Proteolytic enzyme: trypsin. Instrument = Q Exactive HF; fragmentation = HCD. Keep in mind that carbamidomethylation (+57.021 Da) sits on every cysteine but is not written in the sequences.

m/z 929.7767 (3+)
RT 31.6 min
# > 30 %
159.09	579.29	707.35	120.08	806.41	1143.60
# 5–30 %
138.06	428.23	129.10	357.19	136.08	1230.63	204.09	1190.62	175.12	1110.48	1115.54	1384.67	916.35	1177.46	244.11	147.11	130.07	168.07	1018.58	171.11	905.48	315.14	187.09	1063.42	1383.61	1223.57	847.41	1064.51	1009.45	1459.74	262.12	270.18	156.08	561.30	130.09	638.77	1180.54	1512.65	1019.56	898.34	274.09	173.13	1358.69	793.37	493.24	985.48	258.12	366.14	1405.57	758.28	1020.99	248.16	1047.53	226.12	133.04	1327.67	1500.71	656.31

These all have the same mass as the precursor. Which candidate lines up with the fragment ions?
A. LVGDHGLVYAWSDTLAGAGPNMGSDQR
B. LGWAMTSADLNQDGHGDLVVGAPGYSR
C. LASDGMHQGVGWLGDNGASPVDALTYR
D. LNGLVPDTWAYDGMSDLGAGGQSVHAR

Selected: B, LGWAMTSADLNQDGHGDLVVGAPGYSR. Matched b and y ions: 4 for A, 14 for B, 1 for C and 2 for D.

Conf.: 0.99
Explained peaks: {"136.08": "immonium Y", "159.09": "immonium W", "171.11": "b2", "175.12": "y1", "226.12": "int(GAP)", "258.12": "int(WA)", "315.14": "int(GWA)", "357.19": "b3", "428.23": "b4", "579.29": "y5", "707.35": "y7", "806.41": "y8", "905.48": "y9", "985.48": "y19²⁺", "1018.58": "y10", "1020.99": "y20²⁺", "1064.51": "y21²⁺", "1190.62": "y12", "1327.67": "y13"}